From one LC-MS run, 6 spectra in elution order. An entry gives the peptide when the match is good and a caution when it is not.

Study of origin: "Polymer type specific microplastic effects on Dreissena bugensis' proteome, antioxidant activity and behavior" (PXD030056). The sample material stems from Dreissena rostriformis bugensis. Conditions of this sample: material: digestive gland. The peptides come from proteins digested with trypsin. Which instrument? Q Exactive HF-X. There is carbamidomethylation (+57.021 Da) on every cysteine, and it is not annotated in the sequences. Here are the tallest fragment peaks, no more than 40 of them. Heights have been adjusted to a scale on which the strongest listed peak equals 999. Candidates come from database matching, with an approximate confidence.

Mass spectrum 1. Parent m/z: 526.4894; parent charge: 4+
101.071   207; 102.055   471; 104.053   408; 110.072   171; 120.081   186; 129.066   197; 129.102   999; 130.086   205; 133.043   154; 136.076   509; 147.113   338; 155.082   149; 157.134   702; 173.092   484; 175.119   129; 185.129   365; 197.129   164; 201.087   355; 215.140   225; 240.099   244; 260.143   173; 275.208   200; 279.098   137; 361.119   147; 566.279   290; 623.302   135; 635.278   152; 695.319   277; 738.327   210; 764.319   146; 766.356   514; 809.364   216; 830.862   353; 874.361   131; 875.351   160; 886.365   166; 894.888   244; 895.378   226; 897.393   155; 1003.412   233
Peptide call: LAEQAERYDEMAECMKK isolated at M+1
Assignment confidence: 0.99
Calculated mass: 2100.9278 Da
Bond coverage: 9 of 16
Stretches of unproven order: L1-A2, A5-E10, C14-M15
Peak annotations: 101.071 imm Q | 102.055 imm E | 104.053 imm M | 129.102 y1-H2O | 130.086 y1-NH3 | 133.043 imm C(cam) | 136.076 imm Y | 147.113 y1 | 157.134 a2 | 173.092 internal AE-CO | 185.129 b2 | 201.087 internal AE | 260.143 internal MK | 275.208 y2 | 279.098 internal YD | 361.119 internal AEC | 566.279 y4 | 695.319 y5 | 766.356 y6 | 830.862 y13^2 | 886.365 y14-NH3^2 | 894.888 y14^2 | 897.393 y7

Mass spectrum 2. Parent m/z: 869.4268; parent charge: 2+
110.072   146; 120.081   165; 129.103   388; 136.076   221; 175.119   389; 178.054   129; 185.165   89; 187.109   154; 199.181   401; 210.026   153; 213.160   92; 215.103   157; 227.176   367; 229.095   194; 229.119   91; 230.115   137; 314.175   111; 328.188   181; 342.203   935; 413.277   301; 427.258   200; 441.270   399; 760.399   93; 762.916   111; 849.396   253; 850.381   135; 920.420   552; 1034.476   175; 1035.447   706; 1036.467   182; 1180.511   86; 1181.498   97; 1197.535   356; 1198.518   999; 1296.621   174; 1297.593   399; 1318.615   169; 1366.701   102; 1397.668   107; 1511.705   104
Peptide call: IIDVVYN[+0.9840]ASNNEMVR
Assignment confidence: 0.95
Calculated mass: 1736.8403 Da
Bond coverage: 8 of 14
Stretches of unproven order: S9-V14
Peak annotations: 136.076 imm Y | 175.119 y1 | 187.109 internal DV-CO | 199.181 a2 | 215.103 internal DV | 227.176 b2 | 229.095 internal NN | 229.119 internal ID | 328.188 internal IDV | 342.203 b3 | 413.277 a4 | 427.258 internal IDVV | 441.270 b4 | 849.396 y7 | 920.420 y8 | 1035.447 y9 | 1180.511 y10-H2O | 1181.498 y10-NH3 | 1198.518 y10 | 1297.593 y11 | 1511.705 y13

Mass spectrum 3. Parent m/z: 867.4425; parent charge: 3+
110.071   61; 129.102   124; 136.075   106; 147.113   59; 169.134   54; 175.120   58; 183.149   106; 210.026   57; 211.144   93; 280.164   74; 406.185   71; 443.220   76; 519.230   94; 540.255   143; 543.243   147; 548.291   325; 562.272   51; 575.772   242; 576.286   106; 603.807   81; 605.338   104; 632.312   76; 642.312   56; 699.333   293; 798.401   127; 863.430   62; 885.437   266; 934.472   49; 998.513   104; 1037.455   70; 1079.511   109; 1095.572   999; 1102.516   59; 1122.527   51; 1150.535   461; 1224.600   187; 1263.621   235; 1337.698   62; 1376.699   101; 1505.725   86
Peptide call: unknown

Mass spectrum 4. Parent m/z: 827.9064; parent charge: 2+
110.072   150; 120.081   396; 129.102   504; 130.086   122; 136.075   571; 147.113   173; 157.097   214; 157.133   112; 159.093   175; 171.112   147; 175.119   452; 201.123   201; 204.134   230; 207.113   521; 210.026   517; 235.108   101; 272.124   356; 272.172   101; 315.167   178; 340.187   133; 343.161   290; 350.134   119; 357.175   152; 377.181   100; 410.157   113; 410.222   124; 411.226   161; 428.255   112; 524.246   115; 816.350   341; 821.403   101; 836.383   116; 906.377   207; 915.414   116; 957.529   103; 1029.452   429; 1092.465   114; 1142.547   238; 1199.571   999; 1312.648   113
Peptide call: GVDALGLNVYEFSDR
Assignment confidence: 0.99
Calculated mass: 1653.7999 Da
Bond coverage: 11 of 14
Stretches of unproven order: G1-V2, Y10-E11, S13-D14
Peak annotations: 120.081 imm F | 129.102 a2 | 136.075 imm Y | 157.097 b2 | 171.112 internal LG | 175.119 y1 | 207.113 internal FS-CO | 235.108 internal FS | 272.124 b3 | 315.167 a4 | 343.161 b4 | 350.134 internal FSD | 357.175 internal DALG | 377.181 y3 | 524.246 y4 | 816.350 y6 | 915.414 y7 | 1029.452 y8 | 1142.547 y9 | 1199.571 y10 | 1312.648 y11

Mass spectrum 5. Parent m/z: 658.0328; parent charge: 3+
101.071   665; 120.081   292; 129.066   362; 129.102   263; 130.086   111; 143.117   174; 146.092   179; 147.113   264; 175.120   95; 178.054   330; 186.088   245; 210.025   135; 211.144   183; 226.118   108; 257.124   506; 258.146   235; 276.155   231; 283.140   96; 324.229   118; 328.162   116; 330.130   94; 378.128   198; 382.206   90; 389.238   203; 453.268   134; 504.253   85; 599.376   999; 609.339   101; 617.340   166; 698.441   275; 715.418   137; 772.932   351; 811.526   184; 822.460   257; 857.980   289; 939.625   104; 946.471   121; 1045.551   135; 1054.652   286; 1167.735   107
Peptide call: AGQAVDDFIN[+0.9840]KLVPLLEK isolated at M+1
Assignment confidence: 0.90
Calculated mass: 1970.0724 Da
Bond coverage: 14 of 17
Stretches of unproven order: A1-G2, D7-F8, P14-L15
Peak annotations: 101.071 a2 | 120.081 imm F | 129.066 b2 | 129.102 y1-H2O | 130.086 y1-NH3 | 147.113 y1 | 186.088 internal GQ | 211.144 internal PL | 257.124 b3 | 258.146 y2-H2O | 276.155 y2 | 324.229 internal PLL | 328.162 b4 | 330.130 internal VDD | 378.128 internal DDF | 389.238 y3 | 453.268 internal PLLE | 599.376 y5 | 698.441 y6 | 715.418 y12^2 | 772.932 y13^2 | 811.526 y7 | 822.460 y14^2 | 857.980 y15^2 | 939.625 y8 | 1054.652 y9 | 1167.735 y10

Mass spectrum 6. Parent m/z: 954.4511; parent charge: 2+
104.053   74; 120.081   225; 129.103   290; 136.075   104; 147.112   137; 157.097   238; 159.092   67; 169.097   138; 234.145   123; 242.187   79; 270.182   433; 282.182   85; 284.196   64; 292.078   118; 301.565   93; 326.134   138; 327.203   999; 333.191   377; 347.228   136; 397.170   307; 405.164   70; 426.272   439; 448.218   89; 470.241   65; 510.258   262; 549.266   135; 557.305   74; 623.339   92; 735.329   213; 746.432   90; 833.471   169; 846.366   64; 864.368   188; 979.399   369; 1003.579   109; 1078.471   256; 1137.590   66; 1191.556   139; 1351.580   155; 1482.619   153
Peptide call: [+43.0058]-ILGVMCLVDEGETDWK
Assignment confidence: 0.90
Calculated mass: 1906.8805 Da
Bond coverage: 14 of 15
Stretches of unproven order: G11-E12
Peak annotations: 104.053 imm M | 129.103 a1 | 147.112 y1 | 157.097 b1 | 159.092 imm W | 242.187 a2 | 270.182 b2 | 292.078 internal MC | 327.203 b3 | 333.191 y2 | 405.164 internal MCL | 426.272 b4 | 448.218 y3 | 549.266 y4 | 557.305 b5 | 735.329 y6 | 846.366 y7-H2O | 864.368 y7 | 979.399 y8 | 1078.471 y9 | 1191.556 y10 | 1351.580 y11 | 1482.619 y12